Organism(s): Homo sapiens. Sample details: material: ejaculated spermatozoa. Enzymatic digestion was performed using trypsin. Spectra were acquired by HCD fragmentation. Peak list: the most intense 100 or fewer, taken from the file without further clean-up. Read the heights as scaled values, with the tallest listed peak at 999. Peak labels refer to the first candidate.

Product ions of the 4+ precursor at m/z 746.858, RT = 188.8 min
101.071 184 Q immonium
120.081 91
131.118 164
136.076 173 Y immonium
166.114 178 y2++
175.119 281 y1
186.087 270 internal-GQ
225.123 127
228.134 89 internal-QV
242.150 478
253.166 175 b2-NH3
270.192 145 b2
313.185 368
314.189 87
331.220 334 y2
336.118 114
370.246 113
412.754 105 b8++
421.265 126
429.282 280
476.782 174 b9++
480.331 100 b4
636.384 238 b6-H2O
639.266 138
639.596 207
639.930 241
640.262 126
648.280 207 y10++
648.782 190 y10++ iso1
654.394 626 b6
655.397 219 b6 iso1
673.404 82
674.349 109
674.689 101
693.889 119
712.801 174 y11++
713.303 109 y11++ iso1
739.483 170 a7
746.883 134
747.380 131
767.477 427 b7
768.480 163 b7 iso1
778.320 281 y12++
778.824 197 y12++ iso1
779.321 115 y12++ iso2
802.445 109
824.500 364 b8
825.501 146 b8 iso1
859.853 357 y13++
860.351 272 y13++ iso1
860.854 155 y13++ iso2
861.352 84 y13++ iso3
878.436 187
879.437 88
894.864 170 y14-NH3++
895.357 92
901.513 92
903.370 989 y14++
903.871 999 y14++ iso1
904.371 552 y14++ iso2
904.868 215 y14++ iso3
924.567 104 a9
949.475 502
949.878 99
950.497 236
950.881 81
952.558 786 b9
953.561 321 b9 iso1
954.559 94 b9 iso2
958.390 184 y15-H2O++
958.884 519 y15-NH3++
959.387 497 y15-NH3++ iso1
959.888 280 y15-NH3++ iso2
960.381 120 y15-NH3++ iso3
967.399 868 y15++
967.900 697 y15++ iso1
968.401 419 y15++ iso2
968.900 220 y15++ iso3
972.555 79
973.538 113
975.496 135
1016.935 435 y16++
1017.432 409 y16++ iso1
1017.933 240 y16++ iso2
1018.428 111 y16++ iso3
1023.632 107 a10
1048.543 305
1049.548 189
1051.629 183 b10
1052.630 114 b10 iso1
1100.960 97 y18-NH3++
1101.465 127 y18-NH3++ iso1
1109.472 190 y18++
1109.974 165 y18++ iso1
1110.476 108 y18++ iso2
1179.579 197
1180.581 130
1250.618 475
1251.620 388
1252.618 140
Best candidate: IRPISSIGQVQSYMEHYC(cam)NSSTDRR (prob. 0.99)
PTMs: carbamidomethylation on C18 | Formula: C124H198N40O42S2 | Theoretical neutral mass: 2983.4029 Da | Intensity explained: 71% | Backbone bonds with an ion: 14 of 24 | Source protein: Sperm acrosome-associated protein 9 (SPACA9, Q96E40) | Position in protein: 40-64 | Organism: Homo sapiens | Observed mass: 2983.403 Da | Residues the ladder does not order: I1-R2, P3-I4, H16-D23